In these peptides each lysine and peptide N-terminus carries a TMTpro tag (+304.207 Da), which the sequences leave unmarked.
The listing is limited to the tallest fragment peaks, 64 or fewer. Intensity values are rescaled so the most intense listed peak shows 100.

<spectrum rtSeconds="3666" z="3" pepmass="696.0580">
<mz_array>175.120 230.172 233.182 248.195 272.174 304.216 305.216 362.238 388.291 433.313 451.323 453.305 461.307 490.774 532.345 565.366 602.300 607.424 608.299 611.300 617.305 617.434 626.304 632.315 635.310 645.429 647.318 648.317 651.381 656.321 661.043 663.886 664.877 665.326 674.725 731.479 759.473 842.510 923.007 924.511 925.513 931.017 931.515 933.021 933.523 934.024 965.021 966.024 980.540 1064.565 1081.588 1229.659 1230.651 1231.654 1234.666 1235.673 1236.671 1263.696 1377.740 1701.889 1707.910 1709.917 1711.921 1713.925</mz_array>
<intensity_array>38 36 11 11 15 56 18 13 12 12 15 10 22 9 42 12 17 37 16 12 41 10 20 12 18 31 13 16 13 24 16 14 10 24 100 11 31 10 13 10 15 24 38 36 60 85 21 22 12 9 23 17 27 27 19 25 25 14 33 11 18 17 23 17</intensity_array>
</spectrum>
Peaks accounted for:
* 175.120 = y1+ +R
* 607.424 = y2+ +K
* 304.216 = y2++
* 980.540 = y5+ +EED
* 490.774 = y5++
* 1081.588 = y6+ +T
* 362.238 = b1+ +G
* 461.307 = b2+ +V
* 532.345 = b3+ +A
* 645.429 = b4+ +I
* 759.473 = b5+ +N
* 1235.673 = b9+
* 1064.565 = y6-NH3+
* 1263.696 = y8-CH4SO+
* 1377.740 = y9-CH4SO+
* 1707.910 = y12-NH3+
* 842.510 = b6-CH4SO+
* 433.313 = a2+
* 617.434 = a4+
* 731.479 = a5+
* 674.725 = precursor-CH4SO+++
* 305.216 = cleaved tag
* 1236.671 = b9+ isotope
Putative peptide: GVAINM(+15.99)VTEEDKR, probability 99%
Mods: oxidation on M6 | Explained intensity: 41% | Species: Mus musculus

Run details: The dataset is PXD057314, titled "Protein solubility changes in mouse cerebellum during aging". The material is from Mus musculus. Conditions of this sample: run type: fraction series; material: cerebellum; fraction: 64. Digestion: trypsin. Mass spectrometer: Orbitrap Exploris 480. Fragmentation method: HCD.